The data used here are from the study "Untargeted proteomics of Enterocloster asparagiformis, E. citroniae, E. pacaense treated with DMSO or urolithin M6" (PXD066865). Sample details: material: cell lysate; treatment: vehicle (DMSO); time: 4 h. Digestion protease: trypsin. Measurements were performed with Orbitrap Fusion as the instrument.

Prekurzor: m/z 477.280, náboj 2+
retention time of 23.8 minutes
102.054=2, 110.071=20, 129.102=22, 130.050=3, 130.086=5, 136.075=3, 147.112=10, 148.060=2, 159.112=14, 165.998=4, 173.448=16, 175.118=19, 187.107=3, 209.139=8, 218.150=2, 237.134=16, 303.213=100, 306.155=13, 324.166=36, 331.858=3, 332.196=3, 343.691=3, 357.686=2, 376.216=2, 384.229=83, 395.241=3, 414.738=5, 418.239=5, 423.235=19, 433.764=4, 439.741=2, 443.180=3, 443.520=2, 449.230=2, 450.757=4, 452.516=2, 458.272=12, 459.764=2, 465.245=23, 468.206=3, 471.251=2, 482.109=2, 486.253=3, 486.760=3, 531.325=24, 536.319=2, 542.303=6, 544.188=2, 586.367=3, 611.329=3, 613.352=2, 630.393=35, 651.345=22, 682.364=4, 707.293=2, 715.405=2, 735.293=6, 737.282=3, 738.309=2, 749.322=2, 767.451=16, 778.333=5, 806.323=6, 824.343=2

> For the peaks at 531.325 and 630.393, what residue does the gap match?
Measured gap 99.068 versus residue mass 99.068: a match to valine (V).

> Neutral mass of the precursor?
M = (m/z − 1.00728) × 2 = 952.545 Da.

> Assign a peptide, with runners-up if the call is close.
SVHVIDKR - 99%

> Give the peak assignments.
{"303.213": "y2", "384.229": "y6++", "324.166": "b3", "630.393": "y5", "531.325": "y4", "465.245": "int HVID", "651.345": "b6", "110.071": "H immonium", "423.235": "b4", "175.118": "y1", "237.134": "int VH", "767.451": "y6", "159.112": "a2", "306.155": "b3-H2O", "209.139": "int VH-CO", "418.239": "y3", "433.764": "y7++", "395.241": "a4", "187.107": "b2", "536.319": "b5"}

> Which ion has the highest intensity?
Ion y2 is the peak at m/z 303.213: the last 2 residues (KR), charge 1+.